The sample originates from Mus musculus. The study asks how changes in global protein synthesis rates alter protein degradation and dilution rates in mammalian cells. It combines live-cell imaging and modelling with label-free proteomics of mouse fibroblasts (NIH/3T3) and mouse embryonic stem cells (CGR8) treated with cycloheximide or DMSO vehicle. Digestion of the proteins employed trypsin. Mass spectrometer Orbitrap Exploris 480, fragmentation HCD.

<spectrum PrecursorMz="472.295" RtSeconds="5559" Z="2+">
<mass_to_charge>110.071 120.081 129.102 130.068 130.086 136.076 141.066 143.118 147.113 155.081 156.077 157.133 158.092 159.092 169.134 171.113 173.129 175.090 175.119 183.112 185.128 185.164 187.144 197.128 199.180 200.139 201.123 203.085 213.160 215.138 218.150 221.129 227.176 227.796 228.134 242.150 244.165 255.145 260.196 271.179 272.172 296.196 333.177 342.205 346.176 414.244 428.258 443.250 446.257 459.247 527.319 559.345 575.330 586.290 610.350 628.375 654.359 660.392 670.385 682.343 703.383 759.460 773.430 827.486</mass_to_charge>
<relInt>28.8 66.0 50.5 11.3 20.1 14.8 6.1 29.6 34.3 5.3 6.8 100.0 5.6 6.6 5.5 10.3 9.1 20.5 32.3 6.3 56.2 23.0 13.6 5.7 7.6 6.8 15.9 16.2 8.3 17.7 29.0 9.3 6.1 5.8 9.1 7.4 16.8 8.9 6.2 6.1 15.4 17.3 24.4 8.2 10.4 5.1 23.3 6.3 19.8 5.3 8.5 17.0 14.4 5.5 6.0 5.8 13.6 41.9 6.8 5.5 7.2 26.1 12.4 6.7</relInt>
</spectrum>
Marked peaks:
- 129.102: y1-H2O
- 130.086: y1-NH3
- 147.113: y1
- 157.133: a2
- 185.128: b2
- 200.139: y2-H2O
- 201.123: y2-NH3
- 218.150: y2
- 333.177: y3
- 443.250: internal TLLD
- 446.257: y4
- 559.345: y5
- 660.392: y6
- 759.460: y7
Matches:
1. ALVTLLDAK [99%]
Calculated mass: 942.5750 Da
Cleavages seen: 7 of 8
Source protein: Protein phosphatase 1F (Ppm1f, Q8CGA0)
Species: Mus musculus
Neutral mass: 942.575 Da
Stretches of unproven order: A1-L2